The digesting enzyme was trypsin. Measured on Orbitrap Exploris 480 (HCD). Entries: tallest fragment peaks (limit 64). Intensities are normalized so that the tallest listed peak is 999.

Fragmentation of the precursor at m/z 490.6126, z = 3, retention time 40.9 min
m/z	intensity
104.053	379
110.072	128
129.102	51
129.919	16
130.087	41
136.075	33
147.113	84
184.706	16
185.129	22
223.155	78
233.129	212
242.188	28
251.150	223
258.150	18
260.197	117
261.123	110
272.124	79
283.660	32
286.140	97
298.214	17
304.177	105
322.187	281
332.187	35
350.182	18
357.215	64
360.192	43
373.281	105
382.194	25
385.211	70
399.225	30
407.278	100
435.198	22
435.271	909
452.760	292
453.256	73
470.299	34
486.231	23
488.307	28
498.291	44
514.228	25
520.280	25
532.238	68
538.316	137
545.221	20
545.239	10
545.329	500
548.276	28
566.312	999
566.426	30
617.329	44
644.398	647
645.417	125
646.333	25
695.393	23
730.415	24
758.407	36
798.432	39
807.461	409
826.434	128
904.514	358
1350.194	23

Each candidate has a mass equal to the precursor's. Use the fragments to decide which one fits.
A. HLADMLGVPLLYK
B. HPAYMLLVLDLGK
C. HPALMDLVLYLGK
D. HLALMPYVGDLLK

Pick D, HLALMPYVGDLLK.

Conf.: almost certain
Identified fragments: 566.312 -> b5, 435.271 -> b4, 644.398 -> y6, 545.329 -> y5, 807.461 -> y7, 104.053 -> imm. M, 904.514 -> y8, 452.760 -> y8++, 322.187 -> b3, 251.150 -> b2, 233.129 -> int. PY-CO, 538.316 -> a5, 110.072 -> imm. H, 826.434 -> b7, 260.197 -> y2, 261.123 -> int. PY, 304.177 -> b3-H2O, 373.281 -> y3, 407.278 -> a4, 286.140 -> int. GDL, 147.113 -> y1, 272.124 -> int. VGD, 223.155 -> a2, 385.211 -> int. VGDL, 532.238 -> int. PYVGD, 129.102 -> y1-H2O, 360.192 -> int. PYV, 130.087 -> y1-NH3, 798.432 -> a7, 332.187 -> b6++, 470.299 -> y4-H2O, 136.075 -> imm. Y, 283.660 -> b5++, 399.225 -> int. GDLL, 488.307 -> y4, 242.188 -> y2-H2O, 185.129 -> int. LA, 298.214 -> int. LAL